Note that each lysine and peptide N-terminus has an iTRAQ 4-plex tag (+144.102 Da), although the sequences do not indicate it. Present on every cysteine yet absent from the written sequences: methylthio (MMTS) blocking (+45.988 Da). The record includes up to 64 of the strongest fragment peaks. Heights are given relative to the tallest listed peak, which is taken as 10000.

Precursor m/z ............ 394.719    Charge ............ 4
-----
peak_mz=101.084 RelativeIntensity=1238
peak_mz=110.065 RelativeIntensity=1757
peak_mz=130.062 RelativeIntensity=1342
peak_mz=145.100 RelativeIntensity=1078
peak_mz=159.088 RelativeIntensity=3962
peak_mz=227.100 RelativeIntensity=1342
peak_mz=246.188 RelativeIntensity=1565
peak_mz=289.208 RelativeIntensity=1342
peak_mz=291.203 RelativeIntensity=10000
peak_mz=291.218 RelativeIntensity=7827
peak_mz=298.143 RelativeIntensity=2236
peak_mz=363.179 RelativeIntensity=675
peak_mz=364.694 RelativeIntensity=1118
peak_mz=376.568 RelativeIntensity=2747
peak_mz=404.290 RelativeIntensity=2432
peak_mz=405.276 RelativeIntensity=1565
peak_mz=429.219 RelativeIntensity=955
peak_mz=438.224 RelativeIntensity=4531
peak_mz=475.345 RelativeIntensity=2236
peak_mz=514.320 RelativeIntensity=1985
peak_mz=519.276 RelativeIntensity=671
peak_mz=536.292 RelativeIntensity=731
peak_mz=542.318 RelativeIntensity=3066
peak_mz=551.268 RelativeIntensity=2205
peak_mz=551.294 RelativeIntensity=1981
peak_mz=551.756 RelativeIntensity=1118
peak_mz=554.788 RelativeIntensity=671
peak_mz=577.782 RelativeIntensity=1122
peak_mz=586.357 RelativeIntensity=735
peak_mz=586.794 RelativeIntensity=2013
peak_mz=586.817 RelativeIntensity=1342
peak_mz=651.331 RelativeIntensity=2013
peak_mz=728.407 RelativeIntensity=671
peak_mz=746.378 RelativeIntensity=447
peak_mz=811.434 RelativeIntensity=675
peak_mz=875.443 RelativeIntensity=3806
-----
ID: FLHWM[+15.9949]PEALK - 99%
Mods: oxidation on M5
Formula: C70[13C]6H114N16[15N]2O16S
Monoisotopic mass: 1574.8523 Da
Backbone bonds with an ion: 6 of 9
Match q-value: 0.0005
Identified fragments: 291.218 y1; 298.143 int(PEA); 429.219 b5-H2O(2+); 438.224 b5(2+); 475.345 y3; 542.318 b3; 551.268 b7(2+); 577.782 b8-H2O(2+); 586.794 b8(2+); 728.407 b4; 875.443 b5

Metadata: organism=Arabidopsis thaliana. Recorded for this sample: material: root; fraction: SCX fraction 48. The proteins had been digested by trypsin. Instrument of acquisition: TripleTOF 5600.